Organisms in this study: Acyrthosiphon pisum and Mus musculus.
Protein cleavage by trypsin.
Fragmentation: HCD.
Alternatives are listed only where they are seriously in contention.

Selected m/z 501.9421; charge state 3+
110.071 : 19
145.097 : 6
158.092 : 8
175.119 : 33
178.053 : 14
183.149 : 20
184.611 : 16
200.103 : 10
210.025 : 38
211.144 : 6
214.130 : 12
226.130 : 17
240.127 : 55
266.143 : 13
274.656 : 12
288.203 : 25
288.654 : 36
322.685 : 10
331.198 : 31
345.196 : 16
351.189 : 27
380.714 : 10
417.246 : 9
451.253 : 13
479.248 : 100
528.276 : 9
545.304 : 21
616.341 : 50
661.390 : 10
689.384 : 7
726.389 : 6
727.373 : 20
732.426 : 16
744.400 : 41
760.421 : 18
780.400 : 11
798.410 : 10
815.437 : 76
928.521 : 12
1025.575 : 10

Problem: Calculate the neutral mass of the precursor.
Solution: 1502.804 Da, obtained as 3 × (m/z − 1.00728).

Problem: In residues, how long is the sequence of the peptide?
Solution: The peptide is 13 residues long.

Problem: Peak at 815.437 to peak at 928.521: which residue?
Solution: The spacing of 113.084 matches leucine or isoleucine (L/I), whose residue mass is 113.084.

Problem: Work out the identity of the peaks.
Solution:
175.119 → y1
288.203 → y2
417.246 → y3
545.304 → y4
616.341 → y5
744.400 → y6
815.437 → y7
928.521 → y8
1025.575 → y9
214.130 → b2
351.189 → b3
479.248 → b4
240.127 → b4++
288.654 → b5++
689.384 → b6
345.196 → b6++
760.421 → b7
380.714 → b7++
158.092 → y1-NH3
528.276 → y4-NH3
726.389 → y6-H2O
727.373 → y6-NH3
798.410 → y7-NH3
451.253 → a4
661.390 → a6
732.426 → a7
183.149 → internal-PL-CO
200.103 → internal-AQ
211.144 → internal-PL
110.071 → H immonium

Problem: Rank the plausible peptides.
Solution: GRHQPLAQAQELR
Assignment confidence: 99%
Other contenders: n/a

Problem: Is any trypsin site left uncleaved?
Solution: Missed after R2; count 1.

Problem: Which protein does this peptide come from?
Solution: Reduced folate transporter (Slc19a1, P41438, Mus musculus), residues 454 to 466.

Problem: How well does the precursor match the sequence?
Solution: The calculated value is m/z 501.9428, and the resulting error is -1.4 ppm.